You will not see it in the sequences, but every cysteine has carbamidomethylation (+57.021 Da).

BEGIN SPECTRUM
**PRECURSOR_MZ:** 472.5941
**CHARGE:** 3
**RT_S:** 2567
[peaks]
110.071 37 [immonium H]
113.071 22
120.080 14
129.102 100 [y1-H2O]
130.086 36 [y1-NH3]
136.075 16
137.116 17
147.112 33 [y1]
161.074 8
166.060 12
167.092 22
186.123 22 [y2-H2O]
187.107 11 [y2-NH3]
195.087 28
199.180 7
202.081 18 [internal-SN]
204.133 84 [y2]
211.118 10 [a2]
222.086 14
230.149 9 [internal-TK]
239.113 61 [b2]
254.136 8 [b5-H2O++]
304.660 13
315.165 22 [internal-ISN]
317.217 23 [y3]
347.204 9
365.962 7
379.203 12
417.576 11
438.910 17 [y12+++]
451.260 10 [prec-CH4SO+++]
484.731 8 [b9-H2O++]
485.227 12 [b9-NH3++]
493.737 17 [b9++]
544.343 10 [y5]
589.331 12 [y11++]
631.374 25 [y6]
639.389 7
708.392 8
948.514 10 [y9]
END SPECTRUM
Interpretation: THTKGM[Oxidation]ISNLLGK - secure, 99%
Modifications: oxidation on M6 | Error: +0.2 ppm | Explained intensity: 72% | Protein's organism: Homo sapiens

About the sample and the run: Sampled organism(s): Homo sapiens. Experimental condition: strain: MDA-MB-231; material: conditioned medium (secretome); method: SILAC, Q Exactive. Proteins were proteolysed with trypsin. MS2 fragmentation method: HCD.